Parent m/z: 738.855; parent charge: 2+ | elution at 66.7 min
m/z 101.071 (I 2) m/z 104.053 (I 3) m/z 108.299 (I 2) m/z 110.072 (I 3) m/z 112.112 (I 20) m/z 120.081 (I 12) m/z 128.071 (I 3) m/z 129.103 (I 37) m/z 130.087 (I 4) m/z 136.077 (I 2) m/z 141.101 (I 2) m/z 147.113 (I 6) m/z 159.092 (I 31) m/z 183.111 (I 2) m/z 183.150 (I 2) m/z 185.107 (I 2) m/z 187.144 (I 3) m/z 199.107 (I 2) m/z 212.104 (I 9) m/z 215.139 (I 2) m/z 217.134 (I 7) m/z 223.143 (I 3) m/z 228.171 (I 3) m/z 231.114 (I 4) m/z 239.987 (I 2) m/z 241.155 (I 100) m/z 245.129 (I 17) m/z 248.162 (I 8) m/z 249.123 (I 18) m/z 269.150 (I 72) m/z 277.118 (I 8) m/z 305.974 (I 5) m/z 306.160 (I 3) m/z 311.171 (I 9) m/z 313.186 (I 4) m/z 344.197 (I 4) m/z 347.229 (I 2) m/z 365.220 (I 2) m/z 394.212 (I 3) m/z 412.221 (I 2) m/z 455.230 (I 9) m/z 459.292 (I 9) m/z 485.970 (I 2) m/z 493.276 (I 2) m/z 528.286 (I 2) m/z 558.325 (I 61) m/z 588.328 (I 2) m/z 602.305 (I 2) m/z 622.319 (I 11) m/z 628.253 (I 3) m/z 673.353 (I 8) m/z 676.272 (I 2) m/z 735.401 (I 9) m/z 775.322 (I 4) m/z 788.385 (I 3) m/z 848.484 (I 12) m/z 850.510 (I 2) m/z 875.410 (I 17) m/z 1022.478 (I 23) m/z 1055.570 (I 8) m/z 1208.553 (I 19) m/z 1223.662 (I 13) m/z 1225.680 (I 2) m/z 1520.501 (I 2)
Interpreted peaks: 120.081 -> imm. F, 128.071 -> a1, 129.103 -> y1-H2O, 130.087 -> y1-NH3, 147.113 -> y1, 159.092 -> imm. W, 212.104 -> int. PN, 241.155 -> a2, 248.162 -> y2, 269.150 -> b2, 311.171 -> int. PNV, 347.229 -> y3, 412.221 -> int. PNVT, 455.230 -> b3, 558.325 -> y5, 602.305 -> b4, 673.353 -> y6, 788.385 -> y7, 875.410 -> y8, 1022.478 -> y9, 1208.553 -> y10
First choice: [+26.0157]-ELWFSDDPNVTK (fairly high, 90%)
Calculated monoisotopic mass: 1475.6933 Da; Intensity explained: 67%; Bond coverage: 9 of 11; Protein's organism: Homo sapiens; Neutral mass: 1475.695 Da; Order not shown by the fragments: E1-L2, P8-N9

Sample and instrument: Sampled organism(s): Homo sapiens. Sample details: run type: fraction series; material: kidney cortex biopsy, pooled; fraction: gel slice 12. Proteolysis was carried out with trypsin. Which instrument? Q Exactive HF.